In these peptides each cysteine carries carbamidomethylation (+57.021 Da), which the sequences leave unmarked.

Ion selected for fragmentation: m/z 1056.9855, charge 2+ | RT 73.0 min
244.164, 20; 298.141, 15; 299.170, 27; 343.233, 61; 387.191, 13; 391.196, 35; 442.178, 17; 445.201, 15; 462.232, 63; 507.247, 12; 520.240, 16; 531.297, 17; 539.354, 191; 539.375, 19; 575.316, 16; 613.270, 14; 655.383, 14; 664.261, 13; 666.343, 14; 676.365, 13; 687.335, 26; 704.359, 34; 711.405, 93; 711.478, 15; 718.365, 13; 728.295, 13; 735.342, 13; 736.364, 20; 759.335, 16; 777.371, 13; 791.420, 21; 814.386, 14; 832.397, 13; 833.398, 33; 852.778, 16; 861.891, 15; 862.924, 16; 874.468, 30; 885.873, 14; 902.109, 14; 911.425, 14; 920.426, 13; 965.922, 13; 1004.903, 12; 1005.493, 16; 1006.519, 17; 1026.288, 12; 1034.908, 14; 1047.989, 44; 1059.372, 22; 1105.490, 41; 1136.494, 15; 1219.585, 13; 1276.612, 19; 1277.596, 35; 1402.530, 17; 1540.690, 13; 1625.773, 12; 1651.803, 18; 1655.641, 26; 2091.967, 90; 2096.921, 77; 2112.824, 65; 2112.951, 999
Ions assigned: 244.164 y2+, 343.233 y3+, 539.354 y5+, 711.405 y7+, 874.468 y8+, 1005.493 y9+, 861.891 y15++, 391.196 b3+, 462.232 b4+, 575.316 b5+, 704.359 b6+, 833.398 b7+, 445.201 b4-NH3+, 687.335 b6-NH3+, 676.365 a6+, 1047.989 p-H2O++, 2112.951 p+, 299.170 int NLA
Peptide call: YNLALEEDCMYGDPVVPK [99%]
PTMs: only the fixed ones; Mass error: +1.0 ppm; Protein: Cathepsin Z (ctsz, A0A8C9WX67); Observed mass: 2111.956 Da; Residues the ladder does not order: Y1-L3, D8-C9, G12-D13, P14-V15, P17-K18

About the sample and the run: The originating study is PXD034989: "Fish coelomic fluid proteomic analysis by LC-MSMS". Cleaved with trypsin. The mass spectrometer used for acquisition was timsTOF Pro.